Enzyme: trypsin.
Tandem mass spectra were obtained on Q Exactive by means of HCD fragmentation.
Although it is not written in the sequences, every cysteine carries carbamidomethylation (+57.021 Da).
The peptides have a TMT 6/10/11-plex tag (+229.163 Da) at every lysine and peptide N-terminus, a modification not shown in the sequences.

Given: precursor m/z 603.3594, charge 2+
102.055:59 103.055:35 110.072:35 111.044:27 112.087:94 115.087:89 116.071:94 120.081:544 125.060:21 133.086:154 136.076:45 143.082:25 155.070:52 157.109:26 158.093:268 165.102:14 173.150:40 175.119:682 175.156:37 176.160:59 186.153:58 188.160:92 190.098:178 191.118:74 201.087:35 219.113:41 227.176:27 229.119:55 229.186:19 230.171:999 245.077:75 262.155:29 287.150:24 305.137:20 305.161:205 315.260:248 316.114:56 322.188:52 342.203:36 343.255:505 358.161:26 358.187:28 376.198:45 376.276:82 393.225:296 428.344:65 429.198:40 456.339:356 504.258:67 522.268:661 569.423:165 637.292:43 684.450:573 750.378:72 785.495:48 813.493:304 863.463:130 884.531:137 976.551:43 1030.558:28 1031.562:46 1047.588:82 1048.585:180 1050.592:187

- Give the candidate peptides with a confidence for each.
  LILDEAFR (prob. 0.99)

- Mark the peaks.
  230.171 = intact tag, 175.119 = y1, 522.268 = y4, 684.450 = b4, 120.081 = F immonium, 343.255 = b1, 456.339 = b2, 813.493 = b5, 393.225 = y3, 158.093 = y1-NH3, 315.260 = a1, 305.161 = y2-NH3, 569.423 = b3, 884.531 = b6, 863.463 = y7, 112.087 = R-NH3 immonium, 245.077 = internal DE, 191.118 = internal AF-CO, 750.378 = y6, 504.258 = y4-H2O, 428.344 = a2, 102.055 = E immonium, 316.114 = internal DEA, 229.119 = internal LD, 322.188 = y2, 785.495 = a5, 376.198 = y3-NH3, 637.292 = y5, 219.113 = internal AF, 429.198 = internal LDEA, 342.203 = internal ILD, 201.087 = internal EA, 227.176 = internal IL, 157.109 = y1-H2O, 358.161 = internal LDE

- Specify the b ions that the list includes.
  b1, b2, b3, b4, b5 and b6.

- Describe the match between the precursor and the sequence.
  The m/z should be 603.3582 in theory, so the error is +2.0 ppm.

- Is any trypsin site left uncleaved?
  Missed cleavages: none.

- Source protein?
  Kelch-like protein 25 (Klhl25, Q8R2P1), residues 264 to 271.